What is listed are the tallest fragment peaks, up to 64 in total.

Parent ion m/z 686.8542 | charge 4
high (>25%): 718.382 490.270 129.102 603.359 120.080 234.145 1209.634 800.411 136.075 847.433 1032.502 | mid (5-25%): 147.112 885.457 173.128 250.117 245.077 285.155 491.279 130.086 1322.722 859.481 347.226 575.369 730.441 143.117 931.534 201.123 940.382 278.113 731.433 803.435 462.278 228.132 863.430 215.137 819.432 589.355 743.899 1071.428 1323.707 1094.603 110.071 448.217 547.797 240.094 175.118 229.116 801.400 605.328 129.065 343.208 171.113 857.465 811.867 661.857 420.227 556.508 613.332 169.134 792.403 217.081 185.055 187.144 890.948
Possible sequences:
  RVSFLDEQGINYIDYKDVELLSK, probability 0.99
Formula: C124H194N30O40; Precursor error: -7.0 ppm; Bonds covered: 18 of 22; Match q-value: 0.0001; Precursor neutral mass: 2743.388 Da
Peak annotations: 147.112 -> y1, 234.145 -> y2, 347.226 -> y3, 589.355 -> y5, 803.435 -> y7, 931.534 -> y8, 1094.603 -> y9, 547.797 -> y9^2, 1209.634 -> y10, 605.328 -> y10^2, 1322.722 -> y11, 661.857 -> y11^2, 800.411 -> y13^2, 885.457 -> y15^2, 801.400 -> y20^3, 863.430 -> y22^3, 343.208 -> b3, 490.270 -> b4, 603.359 -> b5, 718.382 -> b6, 847.433 -> b7, 1032.502 -> b9, 129.102 -> y1-18, 130.086 -> y1-17, 120.080 -> b2-17^2, 462.278 -> a4, 819.432 -> a7, 143.117 -> internal-GI-28, 171.113 -> internal-GI, 173.128 -> internal-LS-28, 201.123 -> internal-LS, 217.081 -> internal-DE-28, 228.132 -> internal-IN, 229.116 -> internal-LD, 245.077 -> internal-DE, 250.117 -> internal-NY-28, 278.113 -> internal-NY, 285.155 -> internal-GIN, 448.217 -> internal-GINY, 136.075 -> Imm-Y

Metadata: Protease used: trypsin. Recorded with HCD fragmentation (instrument: Orbitrap Exploris 480).